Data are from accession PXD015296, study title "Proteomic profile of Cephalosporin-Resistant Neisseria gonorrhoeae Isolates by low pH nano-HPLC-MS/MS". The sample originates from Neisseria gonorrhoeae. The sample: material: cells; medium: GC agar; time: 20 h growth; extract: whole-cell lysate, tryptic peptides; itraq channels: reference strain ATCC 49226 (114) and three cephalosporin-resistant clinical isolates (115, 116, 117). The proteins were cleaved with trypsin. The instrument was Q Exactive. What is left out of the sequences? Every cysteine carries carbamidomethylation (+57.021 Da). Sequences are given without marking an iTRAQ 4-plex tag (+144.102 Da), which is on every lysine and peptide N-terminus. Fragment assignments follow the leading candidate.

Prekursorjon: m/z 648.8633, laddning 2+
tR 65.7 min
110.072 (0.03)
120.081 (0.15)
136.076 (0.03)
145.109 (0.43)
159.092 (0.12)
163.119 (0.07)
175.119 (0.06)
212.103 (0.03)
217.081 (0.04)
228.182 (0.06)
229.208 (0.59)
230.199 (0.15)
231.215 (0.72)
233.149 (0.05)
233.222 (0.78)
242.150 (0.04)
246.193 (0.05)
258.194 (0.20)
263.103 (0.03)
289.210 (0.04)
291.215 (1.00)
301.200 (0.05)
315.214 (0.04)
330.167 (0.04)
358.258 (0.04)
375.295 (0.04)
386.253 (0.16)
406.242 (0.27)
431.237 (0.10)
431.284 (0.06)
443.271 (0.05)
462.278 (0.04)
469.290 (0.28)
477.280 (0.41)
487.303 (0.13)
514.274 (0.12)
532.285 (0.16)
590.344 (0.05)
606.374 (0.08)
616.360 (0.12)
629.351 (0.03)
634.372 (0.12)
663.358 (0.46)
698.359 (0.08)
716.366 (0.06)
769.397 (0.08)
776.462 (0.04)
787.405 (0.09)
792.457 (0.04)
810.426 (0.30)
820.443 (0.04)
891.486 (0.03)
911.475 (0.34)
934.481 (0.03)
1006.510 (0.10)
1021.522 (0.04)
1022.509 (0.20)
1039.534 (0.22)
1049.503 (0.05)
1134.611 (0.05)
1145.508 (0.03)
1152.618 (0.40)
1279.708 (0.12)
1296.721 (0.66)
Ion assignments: 291.215 (y1), 1296.721 (prec), 663.358 (y4), 145.109 (intact tag), 477.280 (y3), 911.475 (y6), 810.426 (y5), 469.290 (b3-18), 406.242 (y2), 1039.534 (y7), 1022.509 (y7-17), 258.194 (b1), 386.253 (b2), 120.081 (imm. F), 230.199 (a1), 487.303 (b3), 159.092 (imm. W), 634.372 (b4), 616.360 (b4-18), 1006.510 (b7), 606.374 (a4), 358.258 (a2), 820.443 (b5), 1021.522 (y7-18), 792.457 (a5), 891.486 (b6)
Match: LQTFWADK (very strong)
PTMs: only the fixed ones
Chemical formula: C56[13C]6H93N13[15N]2O15
Theoretical neutral mass: 1295.7118 Da
Precursor error: +0.2 ppm
Intensity explained: 58%
Cleavages seen: 7 of 7
Residues whose order the peaks leave open: none